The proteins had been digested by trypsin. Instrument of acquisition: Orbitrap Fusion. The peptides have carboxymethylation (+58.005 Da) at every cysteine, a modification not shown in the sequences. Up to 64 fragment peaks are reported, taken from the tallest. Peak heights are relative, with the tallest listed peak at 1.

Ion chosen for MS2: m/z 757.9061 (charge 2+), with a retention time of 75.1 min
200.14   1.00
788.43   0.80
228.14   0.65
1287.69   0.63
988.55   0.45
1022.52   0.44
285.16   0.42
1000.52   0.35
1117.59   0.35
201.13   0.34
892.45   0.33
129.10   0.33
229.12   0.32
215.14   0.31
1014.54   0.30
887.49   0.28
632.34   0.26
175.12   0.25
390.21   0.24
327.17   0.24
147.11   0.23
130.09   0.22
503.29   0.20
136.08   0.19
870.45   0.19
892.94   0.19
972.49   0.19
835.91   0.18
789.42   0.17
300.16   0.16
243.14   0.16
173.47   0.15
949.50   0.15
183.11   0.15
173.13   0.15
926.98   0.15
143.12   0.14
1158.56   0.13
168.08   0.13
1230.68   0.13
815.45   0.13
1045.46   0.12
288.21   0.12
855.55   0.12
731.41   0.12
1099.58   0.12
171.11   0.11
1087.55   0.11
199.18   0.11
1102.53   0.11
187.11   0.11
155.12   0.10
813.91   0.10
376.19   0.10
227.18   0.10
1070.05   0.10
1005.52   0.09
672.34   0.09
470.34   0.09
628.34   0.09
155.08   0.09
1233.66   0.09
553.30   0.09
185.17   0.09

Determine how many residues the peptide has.
14 residues in total.

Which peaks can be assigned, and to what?
y1 +K = 147.11 | y3 +NE = 390.21 | y4 +I = 503.29 | y5 +E = 632.34 | y6 +V = 731.41 | y7 +G = 788.43 | y8 +V = 887.49 | y9 +T = 988.55 | y10 +E = 1117.59 | y11 +L = 1230.68 | y12 +G = 1287.69 | b2 +NI = 228.14 | b3 +G = 285.16 | b6 +LET = 628.34 | y1-H2O = 129.10 | y1-NH3 = 130.09 | y10-H2O = 1099.58 | a2 = 200.14 | internal IG-CO = 143.12 | internal IG = 171.11 | internal TV-CO = 173.13 | internal TV-H2O = 183.11 | internal TV = 201.13 | internal LE-CO = 215.14 | internal VE = 229.12 | internal LE = 243.14 | internal GLE = 300.16

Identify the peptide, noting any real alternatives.
NIGLETVGVEINEK
Estimated probability: 99%

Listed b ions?
b2, b3 and b6.

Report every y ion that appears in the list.
y1, y3, y4, y5, y6, y7, y8, y9, y10, y11 and y12.